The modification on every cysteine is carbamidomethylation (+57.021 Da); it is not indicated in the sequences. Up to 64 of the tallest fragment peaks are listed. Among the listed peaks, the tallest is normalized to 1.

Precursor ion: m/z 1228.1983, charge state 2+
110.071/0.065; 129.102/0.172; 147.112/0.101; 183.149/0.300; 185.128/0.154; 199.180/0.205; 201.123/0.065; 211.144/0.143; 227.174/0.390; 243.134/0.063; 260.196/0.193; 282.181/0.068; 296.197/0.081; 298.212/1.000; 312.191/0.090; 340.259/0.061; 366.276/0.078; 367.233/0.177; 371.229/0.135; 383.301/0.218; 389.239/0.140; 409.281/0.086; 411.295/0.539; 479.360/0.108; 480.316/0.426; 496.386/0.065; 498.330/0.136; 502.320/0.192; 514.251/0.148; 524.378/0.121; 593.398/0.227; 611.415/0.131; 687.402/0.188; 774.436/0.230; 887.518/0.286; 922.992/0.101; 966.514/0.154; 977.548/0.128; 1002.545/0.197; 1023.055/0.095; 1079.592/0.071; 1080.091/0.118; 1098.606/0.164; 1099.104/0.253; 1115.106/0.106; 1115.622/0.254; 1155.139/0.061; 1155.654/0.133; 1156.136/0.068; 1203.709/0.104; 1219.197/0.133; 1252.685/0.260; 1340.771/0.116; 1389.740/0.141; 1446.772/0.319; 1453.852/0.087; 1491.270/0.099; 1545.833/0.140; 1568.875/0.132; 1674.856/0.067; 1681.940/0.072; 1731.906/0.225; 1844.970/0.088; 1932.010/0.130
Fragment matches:
147.112: y1+
260.196: y2+
389.239: y3+
502.320: y4+
687.402: y6+
774.436: y7+
887.518: y8+
1002.545: y9+
1115.622: y10+
1252.685: y11+
1389.740: y12+
1446.772: y13+
1545.833: y14+
1674.856: y15+
1731.906: y16+
1844.970: y17+
922.992: y17++
1932.010: y18+
966.514: y18++
1023.055: y19++
1079.592: y20++
1115.106: y21++
227.174: b2+
298.212: b3+
411.295: b4+
524.378: b5+
611.415: b6+
1203.709: b12+
1340.771: b13+
1453.852: b14+
1568.875: b15+
1681.940: b16+
977.548: b19++
1098.606: b21++
1155.139: b22++
129.102: y1-H2O+
371.229: y3-H2O+
593.398: b6-H2O+
199.180: a2+
383.301: a4+
496.386: a5+
1219.197: precursor-H2O++
185.128: int LA
201.123: int LS
243.134: int LE
110.071: H immonium
1080.091: y20++ iso1
1099.104: b21++ iso1
Best hit: LLALLSLGEVGHHIDLSGQLELK
ID confidence: 99%
PTMs: none
Formula: C111H187N29O33
Calculated monoisotopic mass: 2454.3846 Da
Precursor mass error: -1.0 ppm
Protein match: Cullin-associated NEDD8-dissociated protein 1 (CAND1, Q86VP6)
Position in protein: 836-858
Precursor neutral mass: 2454.382 Da
Stretches of unproven order: G18-Q19

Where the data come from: This one is from Homo sapiens. The sample: run type: fraction series; strain: MHCC97H; material: cells; health: hepatocellular carcinoma; method: Q Exactive, data-dependent LC-MS/MS. Fragmentation technique: HCD.